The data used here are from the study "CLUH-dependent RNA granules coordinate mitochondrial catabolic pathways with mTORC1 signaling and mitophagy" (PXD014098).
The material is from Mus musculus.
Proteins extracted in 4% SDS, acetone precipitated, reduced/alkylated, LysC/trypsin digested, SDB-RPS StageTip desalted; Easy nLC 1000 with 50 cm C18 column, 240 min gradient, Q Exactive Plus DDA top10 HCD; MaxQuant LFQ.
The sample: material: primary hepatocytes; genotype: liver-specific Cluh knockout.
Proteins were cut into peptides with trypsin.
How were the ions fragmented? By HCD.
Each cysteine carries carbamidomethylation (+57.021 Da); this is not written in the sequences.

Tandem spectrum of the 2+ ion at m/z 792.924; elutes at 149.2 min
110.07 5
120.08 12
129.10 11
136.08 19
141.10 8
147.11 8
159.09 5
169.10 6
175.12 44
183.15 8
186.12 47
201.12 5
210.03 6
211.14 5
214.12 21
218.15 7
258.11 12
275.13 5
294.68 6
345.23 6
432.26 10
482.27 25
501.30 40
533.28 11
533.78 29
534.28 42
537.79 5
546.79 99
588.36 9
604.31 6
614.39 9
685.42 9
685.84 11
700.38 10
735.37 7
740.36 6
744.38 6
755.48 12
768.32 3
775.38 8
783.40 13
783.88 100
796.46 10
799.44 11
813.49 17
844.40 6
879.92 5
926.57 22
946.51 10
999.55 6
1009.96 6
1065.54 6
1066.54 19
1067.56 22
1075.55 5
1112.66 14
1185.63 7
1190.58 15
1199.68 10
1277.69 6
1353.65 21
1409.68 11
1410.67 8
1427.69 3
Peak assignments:
147.11	y1 +K
218.15	y2 +A
501.30	y5 +PSV
614.39	y6 +L
685.42	y7 +A
813.49	y8 +Q
926.57	y9 +I
1112.66	y10 +W
1199.68	y11 +S
258.11	b3 +AGE
129.10	y1-18
201.12	y2-17
796.46	y8-17
1066.54	b10-18
159.09	immonium W
Candidates:
- AGEQSWIQALPSVAK | 99%
Chemical formula: C71H113N19O22
Explained intensity: 21%
Protein's organism: Mus musculus
Neutral mass: 1583.833 Da
Stretches of unproven order: A1-E3, P11-V13